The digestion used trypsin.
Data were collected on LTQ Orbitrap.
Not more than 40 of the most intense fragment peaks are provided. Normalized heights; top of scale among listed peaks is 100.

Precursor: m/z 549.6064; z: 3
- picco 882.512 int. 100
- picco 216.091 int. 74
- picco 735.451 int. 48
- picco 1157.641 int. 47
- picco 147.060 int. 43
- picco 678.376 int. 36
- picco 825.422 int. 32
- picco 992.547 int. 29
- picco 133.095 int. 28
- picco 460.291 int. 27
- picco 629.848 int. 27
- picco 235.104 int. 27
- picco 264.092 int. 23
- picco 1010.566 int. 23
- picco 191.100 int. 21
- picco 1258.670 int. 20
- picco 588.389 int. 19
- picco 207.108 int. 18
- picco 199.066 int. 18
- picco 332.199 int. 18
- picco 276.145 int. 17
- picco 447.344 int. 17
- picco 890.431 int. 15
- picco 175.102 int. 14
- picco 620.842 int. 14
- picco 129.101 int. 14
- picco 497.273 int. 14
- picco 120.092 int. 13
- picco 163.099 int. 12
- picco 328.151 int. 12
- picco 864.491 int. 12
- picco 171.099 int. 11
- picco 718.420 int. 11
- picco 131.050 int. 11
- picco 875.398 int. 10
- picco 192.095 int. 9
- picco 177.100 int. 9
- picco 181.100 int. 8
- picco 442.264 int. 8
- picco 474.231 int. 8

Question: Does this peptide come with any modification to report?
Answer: Reportable modification: yes; carbamidomethylation on C1.

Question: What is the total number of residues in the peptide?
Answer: 13 amino acid residues.

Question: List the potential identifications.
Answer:
1. C[Carbamidomethyl]MPTFQFFKKGQK (very strong, 99%)

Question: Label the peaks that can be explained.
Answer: 129.101 [y1-H2O]; 332.199 [y3]; 460.291 [y4]; 474.231 [internal-PTFQ]; 497.273 [y8-NH3++]; 588.389 [y5]; 620.842 [y10-H2O++]; 629.848 [y10++]; 678.376 [y11++]; 718.420 [y6-NH3]; 735.451 [y6]; 882.512 [y7]; 1010.566 [y8]; 1157.641 [y9]; 1258.670 [y10]

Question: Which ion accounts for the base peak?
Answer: The signal at m/z 882.512 is annotated y7: the last 7 residues (FFKKGQK), charge 1+.

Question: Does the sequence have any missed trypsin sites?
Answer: missed=2; after K9 and K10.